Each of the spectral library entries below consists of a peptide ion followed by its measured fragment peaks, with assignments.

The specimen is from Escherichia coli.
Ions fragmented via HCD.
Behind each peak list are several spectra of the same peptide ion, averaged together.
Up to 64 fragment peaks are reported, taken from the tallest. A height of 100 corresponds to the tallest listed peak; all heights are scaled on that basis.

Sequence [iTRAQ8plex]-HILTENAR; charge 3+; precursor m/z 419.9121
102.055 3 Imm-E
110.072 100 Imm-H
126.128 3
139.087 7
141.094 4
141.103 5
143.100 8
143.110 3
145.101 11
145.110 5
147.109 8
149.117 5
153.109 33
157.098 4
158.081 2
158.093 10 y1-NH3
159.105 2
160.088 3
161.111 4
162.095 4
163.098 7
163.111 4
165.118 3
166.102 13
175.119 20 y1
180.096 3
186.088 4 int. NA
196.090 2
197.129 3 int. LT-H2O
199.181 4
201.184 12
203.103 2 int. TE-CO
203.184 4
205.191 3
207.641 8
215.140 2 int. LT
219.194 8
221.639 33 b1++
223.156 2
229.130 4 y2-NH3
231.097 5 int. TE
246.156 4 y2
264.183 3
278.181 3 b2++
304.226 2
305.210 10 whole tag
323.222 2
326.147 2
343.173 6 y3-NH3
345.141 3 int. TEN
360.200 9 y3
362.214 6
363.222 12
391.256 2
414.275 16 a1
442.270 40 b1
451.316 3
489.241 6 y4
536.342 2
590.291 26 y5
686.359 2
696.452 3
703.375 26 y6
816.459 6 y7
Confidence: 99%

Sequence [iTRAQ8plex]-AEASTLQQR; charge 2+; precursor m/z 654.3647
101.072 13 Imm-Q
111.504 6
136.063 7
139.087 15
141.094 10
141.103 12
143.101 18
143.110 7
145.101 21
145.111 12
147.109 17
149.117 13
157.098 6
158.093 13 y1-NH3
159.105 5
161.112 11
163.099 12
163.112 14
165.119 10
166.103 23
175.120 48 y1
201.184 70
203.185 21
205.192 23
219.195 41
221.196 11
223.202 15
240.100 6
242.151 6
286.153 14 y2-NH3
304.229 10
305.211 17 whole tag
323.222 17
348.254 6 a1
376.249 47 b1
380.158 8
396.200 8
397.185 8
414.212 8 y3-NH3
431.241 6 y3
451.317 6
505.293 19 b2
544.328 5 y4
576.333 11 b3
645.365 13 y5
663.358 8 b4
732.404 13 y6
746.403 11 b5-H2O
764.411 10 b5
803.442 34 y7
859.493 5 b6-H2O
877.506 6 b6
932.484 30 y8
1003.523 100
1006.571 7
1087.542 6
1089.544 17
1145.603 6
1147.621 7
1159.612 8
1161.623 12
1163.632 14
1165.630 22
1167.636 12
Confidence: 99%

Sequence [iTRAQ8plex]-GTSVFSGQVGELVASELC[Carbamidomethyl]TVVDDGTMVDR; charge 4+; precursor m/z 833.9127
101.072 19 Imm-Q
102.056 22 Imm-E
133.044 17 Imm-C(cam)
136.077 12
145.061 24 int. SG
145.100 14
157.098 13 int. VG
159.093 24
162.087 17
166.102 12
173.129 14 int. TV-CO
175.120 81 y1
185.165 13
186.088 26 int. GQ
187.072 27 int. GE
201.125 11 int. TV
201.184 23
217.082 19 int. SE
218.067 11
219.194 26
235.109 12 int. FS
243.135 14 int. EL
259.094 20
270.109 17 int. ASE-H2O
273.121 41 y2-NH3
286.140 22 int. VGE
288.120 13 int. ASE
290.147 24 y2
300.157 33 int. GEL
305.211 14 whole tag
389.218 20 y3
398.730 20
399.228 22 int. VGEL
401.203 14 int. ASEL
420.188 12 int. FSGQ
442.243 15
451.319 26
461.750 18
463.281 17 b2
520.255 14 y4
532.304 19 b3-H2O
534.787 18
550.313 33 b3
584.321 39
612.833 17
631.371 22 b4-H2O
649.383 100 b4
677.356 17
678.328 77 y6
793.355 45 y7
796.452 71 b5
846.437 11
883.483 25 b6
884.497 12 b6 isotope
908.382 73 y8
910.372 11
940.503 19 b7
1007.451 98 y9
1068.566 80 b8
1106.523 24 y10
1167.625 14 b9
1207.569 25 y11
1353.699 19 b11
1367.598 20 y12
Confidence: 99%

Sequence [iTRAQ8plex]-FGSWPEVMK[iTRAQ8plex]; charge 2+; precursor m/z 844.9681
101.072 8
110.073 25
136.077 15
139.088 22
141.095 17
141.104 21
143.101 32
143.111 8
145.101 37
145.111 20
147.109 34
149.118 22
157.098 12
158.082 7
159.093 19 Imm-W
159.105 9
160.089 9
161.112 14
162.096 6
163.099 15
163.112 19
165.119 13
166.103 33
175.121 11
201.185 100
203.185 24
205.192 30
219.195 65
221.196 17
223.203 18
227.104 13
249.054 16
259.095 13
304.228 7
305.212 41 whole tag
323.138 11
323.223 15
326.173 9 int. PEV
404.280 8
417.296 11
418.297 54
420.239 10
424.288 12 a1
451.320 44 y1
452.277 32
501.334 8
509.305 16 b2
519.345 17
568.340 7 a3
578.326 15 b3-H2O
582.360 15 y2
596.337 26 b3
600.406 6
618.414 12
681.425 9 y3
731.501 8
754.423 20 a4
764.406 12 b4-H2O
782.418 22 b4
907.527 34 y5
1008.512 11 b6
1107.581 7 b7
1237.645 11
1384.733 27
Confidence: 99%

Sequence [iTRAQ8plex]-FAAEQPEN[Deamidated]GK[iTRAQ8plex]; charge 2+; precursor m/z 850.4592
101.072 4 Imm-Q
101.088 3
102.056 3 Imm-E
105.095 3
110.072 3
139.087 26
141.094 18
141.103 15
143.101 30
143.110 14
145.101 35
145.111 22
147.109 29
149.117 26
157.098 9
159.105 8
160.089 5
161.111 10
163.099 12
163.112 15
165.119 9
166.102 20
175.120 10
184.098 3
188.111 9
188.152 4
201.184 88
203.185 28
205.191 36
219.194 65
221.195 19
223.202 25
227.104 6 int. PE
290.154 5
304.229 6
305.211 36 whole tag
323.222 8
399.153 4 int. PEN[Deamidated]G
424.286 25 a1
451.323 25 y1
452.279 95 b1
495.322 13 a2
507.338 5
508.339 100 y2
523.318 60 b2
566.359 10 a3
594.356 43 b3
623.367 30 y3
631.277 10
695.403 13 a4
722.399 5
723.398 61 b4
740.425 19
823.462 17
832.458 6
841.452 4 parent-H2O++
841.949 6 parent-NH3++
960.502 12 y6-NH3
1077.552 9 b7
1177.600 10 y8
1192.577 18 b8
1248.635 13 y9
1395.716 31
1557.822 5
Confidence: 99%